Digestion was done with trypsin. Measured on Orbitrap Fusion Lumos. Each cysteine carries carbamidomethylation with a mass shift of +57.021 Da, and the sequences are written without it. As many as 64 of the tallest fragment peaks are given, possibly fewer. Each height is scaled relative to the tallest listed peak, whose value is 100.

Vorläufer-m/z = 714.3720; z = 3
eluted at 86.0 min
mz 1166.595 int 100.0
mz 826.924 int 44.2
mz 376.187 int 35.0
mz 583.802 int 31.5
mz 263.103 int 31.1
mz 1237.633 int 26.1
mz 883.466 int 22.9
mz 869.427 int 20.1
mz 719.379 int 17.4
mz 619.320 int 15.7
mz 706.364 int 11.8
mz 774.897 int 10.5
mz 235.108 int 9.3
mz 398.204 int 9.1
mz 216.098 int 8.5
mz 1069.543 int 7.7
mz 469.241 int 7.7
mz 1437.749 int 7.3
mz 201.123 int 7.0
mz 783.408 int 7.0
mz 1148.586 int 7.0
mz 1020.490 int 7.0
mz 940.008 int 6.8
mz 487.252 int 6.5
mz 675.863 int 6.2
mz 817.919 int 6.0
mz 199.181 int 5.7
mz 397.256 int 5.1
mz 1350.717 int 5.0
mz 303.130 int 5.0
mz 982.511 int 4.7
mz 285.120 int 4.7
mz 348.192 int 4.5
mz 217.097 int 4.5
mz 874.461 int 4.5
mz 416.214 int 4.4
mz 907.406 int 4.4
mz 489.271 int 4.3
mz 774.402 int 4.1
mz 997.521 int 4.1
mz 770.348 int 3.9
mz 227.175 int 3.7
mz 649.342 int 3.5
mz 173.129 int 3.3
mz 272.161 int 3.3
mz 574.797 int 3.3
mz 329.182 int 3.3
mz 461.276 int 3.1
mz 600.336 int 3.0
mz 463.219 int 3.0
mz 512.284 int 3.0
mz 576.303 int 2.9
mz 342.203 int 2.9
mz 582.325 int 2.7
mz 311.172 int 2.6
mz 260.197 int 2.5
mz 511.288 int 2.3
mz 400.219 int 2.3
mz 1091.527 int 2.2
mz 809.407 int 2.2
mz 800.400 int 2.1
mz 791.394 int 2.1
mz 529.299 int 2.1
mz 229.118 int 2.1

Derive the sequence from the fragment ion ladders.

The precursor sits at m/z 714.3720 with charge 3+, so the neutral mass is 2140.094 Da.

y series, C-terminal end first, starting from the mass of water plus a proton (19.018):
y2 260.197: +241.179 = a gap (could be K + L/I, in either order)
y3 397.256: +137.059 = H
y4 512.284: +115.028 = D
y5 649.342: +137.058 = H
y6 706.364: +57.022 = G
y7 869.427: +163.063 = Y
y8 982.511: +113.084 = L/I
y9 1069.543: +87.032 = S
y10 1166.595: +97.052 = P
y11 1237.633: +71.038 = A
y12 1350.717: +113.084 = L/I
y13 1437.749: +87.032 = S
From: last y ion; to: whole peptide (MH+); difference: 703.35 = a gap, left open

In the b series, reading runs from the N-terminus and begins at a proton (1.007):
b2 263.103: +262.096 = a gap (could be D + F, or M + M, in either order)
b3 376.187: +113.084 = L/I
b4 489.271: +113.084 = L/I
b5 576.303: +87.032 = S
b7 791.394: +215.091 = a gap (could be N + T, or Q + S, in either order)

From b 576.303, y 1437.749 and the neutral mass: 128.06 = Q

The steps fix (262.096 Da)LLSQSLAPSLYGHDH(241.179 Da), where a mass stands for residues that they leave open. L is written for L/I.

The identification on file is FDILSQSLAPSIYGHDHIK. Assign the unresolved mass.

262.096: FD, 262.095 by calculation
241.179: IK, 241.179 by calculation
Total: 2140.095 Da calculated, 2140.094 Da from the precursor.

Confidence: confident
Ions assigned: 173.129 -> int(LS-28); 199.181 -> int(IL-28); 201.123 -> int(LS); 216.098 -> int(SQ); 227.175 -> int(IL); 229.118 -> int(DI); 235.108 -> a(2); 260.197 -> y(2); 263.103 -> b(2); 272.161 -> int(SLA); 285.120 -> int(SQS-18); 303.130 -> int(SQS); 311.172 -> int(LSQ-18); 329.182 -> int(LSQ); 342.203 -> int(DIL); 348.192 -> a(3); 376.187 -> b(3); 397.256 -> y(3); 400.219 -> int(QSLA); 416.214 -> int(LSQS); 461.276 -> a(4); 489.271 -> b(4); 512.284 -> y(4); 574.797 -> y(10)-18(2+); 576.303 -> b(5); 583.802 -> y(10)(2+); 619.320 -> y(11)(2+); 649.342 -> y(5); 675.863 -> y(12)(2+); 706.364 -> y(6); 719.379 -> y(13)(2+); 774.402 -> y(14)-18(2+); 774.897 -> y(14)-17(2+); 783.408 -> y(14)(2+); 791.394 -> b(7); 817.919 -> y(15)-18(2+); 826.924 -> y(15)(2+); 869.427 -> y(7); 874.461 -> y(16)-18(2+); 883.466 -> y(16)(2+); 940.008 -> y(17)(2+); 982.511 -> y(8); 997.521 -> y(18)(2+); 1069.543 -> y(9); 1148.586 -> y(10)-18; 1166.595 -> y(10); 1237.633 -> y(11); 1350.717 -> y(12); 1437.749 -> y(13)